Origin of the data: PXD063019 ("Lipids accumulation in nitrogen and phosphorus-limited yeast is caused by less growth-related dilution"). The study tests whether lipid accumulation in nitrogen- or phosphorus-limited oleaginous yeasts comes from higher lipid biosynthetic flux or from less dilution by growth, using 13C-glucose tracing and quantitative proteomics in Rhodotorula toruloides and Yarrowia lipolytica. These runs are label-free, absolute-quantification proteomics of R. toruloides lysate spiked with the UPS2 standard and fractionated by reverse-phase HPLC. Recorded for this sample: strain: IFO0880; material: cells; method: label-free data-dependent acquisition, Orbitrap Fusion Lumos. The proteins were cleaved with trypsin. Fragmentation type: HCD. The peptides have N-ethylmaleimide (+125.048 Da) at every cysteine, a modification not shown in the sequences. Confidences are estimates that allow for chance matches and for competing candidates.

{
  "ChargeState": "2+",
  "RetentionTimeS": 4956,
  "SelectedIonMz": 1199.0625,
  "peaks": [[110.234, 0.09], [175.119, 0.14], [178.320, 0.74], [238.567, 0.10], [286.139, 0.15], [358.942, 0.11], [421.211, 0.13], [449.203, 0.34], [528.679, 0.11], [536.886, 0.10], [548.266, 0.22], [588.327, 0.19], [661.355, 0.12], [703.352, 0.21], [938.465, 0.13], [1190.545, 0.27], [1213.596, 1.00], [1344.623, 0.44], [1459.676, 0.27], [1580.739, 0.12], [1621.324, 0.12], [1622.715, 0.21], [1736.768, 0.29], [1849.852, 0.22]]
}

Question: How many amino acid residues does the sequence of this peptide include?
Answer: It has 20 residues.

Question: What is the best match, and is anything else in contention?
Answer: {"DIGYVINYDMPNGIEDYIHR": 0.99}

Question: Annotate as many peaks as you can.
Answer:
175.119,y1+
286.139,b3+
421.211,a4+
449.203,b4+
548.266,b5+
588.327,y4+
661.355,b6+
703.352,y5+
938.465,b8+
1190.545,precursor-NH3++
1213.596,y10+
1344.623,y11+
1459.676,y12+
1622.715,y13+
1736.768,y14+
1849.852,y15+

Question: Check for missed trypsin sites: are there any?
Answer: None.